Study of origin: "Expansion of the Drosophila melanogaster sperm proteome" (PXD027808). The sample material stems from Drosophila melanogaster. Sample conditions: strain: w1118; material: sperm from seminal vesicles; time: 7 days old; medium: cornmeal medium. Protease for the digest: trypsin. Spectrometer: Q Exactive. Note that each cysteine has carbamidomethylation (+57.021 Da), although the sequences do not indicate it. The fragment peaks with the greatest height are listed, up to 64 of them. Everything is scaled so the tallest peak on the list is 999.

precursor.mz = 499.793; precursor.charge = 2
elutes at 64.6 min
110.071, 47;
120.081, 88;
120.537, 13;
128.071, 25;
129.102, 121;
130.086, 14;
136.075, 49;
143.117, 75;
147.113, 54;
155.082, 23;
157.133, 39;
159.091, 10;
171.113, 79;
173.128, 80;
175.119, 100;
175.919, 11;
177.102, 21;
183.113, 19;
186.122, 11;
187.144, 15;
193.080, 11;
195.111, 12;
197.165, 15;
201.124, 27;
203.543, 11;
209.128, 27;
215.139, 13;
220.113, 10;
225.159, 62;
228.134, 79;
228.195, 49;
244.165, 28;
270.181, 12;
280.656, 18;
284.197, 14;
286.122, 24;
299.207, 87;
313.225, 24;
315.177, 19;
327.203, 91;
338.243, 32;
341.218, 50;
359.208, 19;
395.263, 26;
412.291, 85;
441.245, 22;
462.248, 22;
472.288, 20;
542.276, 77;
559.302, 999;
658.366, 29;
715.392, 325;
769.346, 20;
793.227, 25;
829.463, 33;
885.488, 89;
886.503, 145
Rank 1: LGLGVPGMVR (99%)
Elemental formula: C44H79N13O11S; Explained intensity: 60%; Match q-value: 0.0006
What each peak is: 143.117 a2; 155.082 internal PG; 171.113 b2; 175.119 y1; 228.134 internal GLG; 270.181 internal LGV; 284.197 b3; 286.122 internal PGM; 313.225 a4; 327.203 internal GLGV; 341.218 b4; 462.248 y4; 542.276 y5-NH3; 559.302 y5; 658.366 y6; 715.392 y7; 885.488 y9